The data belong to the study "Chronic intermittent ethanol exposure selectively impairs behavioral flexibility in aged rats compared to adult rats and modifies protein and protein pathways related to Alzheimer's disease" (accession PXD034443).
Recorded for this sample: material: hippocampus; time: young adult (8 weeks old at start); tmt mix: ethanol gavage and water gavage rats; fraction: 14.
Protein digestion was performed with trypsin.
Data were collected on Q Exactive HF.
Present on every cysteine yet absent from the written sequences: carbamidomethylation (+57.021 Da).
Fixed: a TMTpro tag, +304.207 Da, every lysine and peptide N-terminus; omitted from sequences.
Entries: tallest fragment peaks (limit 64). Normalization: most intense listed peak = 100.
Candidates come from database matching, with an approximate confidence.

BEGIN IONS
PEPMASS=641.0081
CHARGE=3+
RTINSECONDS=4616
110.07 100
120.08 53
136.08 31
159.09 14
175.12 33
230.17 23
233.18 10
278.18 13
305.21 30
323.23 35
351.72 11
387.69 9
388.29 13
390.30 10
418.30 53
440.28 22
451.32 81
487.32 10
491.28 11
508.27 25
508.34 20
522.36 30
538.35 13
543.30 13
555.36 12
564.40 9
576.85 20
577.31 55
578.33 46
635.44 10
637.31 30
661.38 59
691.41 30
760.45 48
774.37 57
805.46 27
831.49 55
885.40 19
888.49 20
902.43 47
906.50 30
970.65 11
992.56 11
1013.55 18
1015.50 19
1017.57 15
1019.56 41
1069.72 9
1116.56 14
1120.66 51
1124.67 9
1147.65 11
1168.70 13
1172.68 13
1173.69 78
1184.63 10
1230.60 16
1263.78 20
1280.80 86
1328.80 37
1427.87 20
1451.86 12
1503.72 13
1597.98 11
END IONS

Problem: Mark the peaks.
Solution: 110.07 [H immonium] | 120.08 [F immonium] | 159.09 [W immonium] | 175.12 [y1] | 305.21 [tag ion] | 387.69 [y5++] | 390.30 [a1] | 418.30 [b1] | 508.27 [y3] | 578.33 [b2] | 637.31 [y4] | 691.41 [b3] | 774.37 [y5] | 805.46 [b4] | 885.40 [y6-NH3] | 888.49 [b5-H2O] | 902.43 [y6] | 906.50 [b5] | 1015.50 [y7] | 1116.56 [y8] | 1147.65 [b7] | 1230.60 [y9] | 1503.72 [y11]

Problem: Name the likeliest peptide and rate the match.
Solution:
- ICLNTLQHEWFR, probability 99%

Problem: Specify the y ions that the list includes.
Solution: y1, y3, y4, y5, y6, y7, y8, y9 and y11.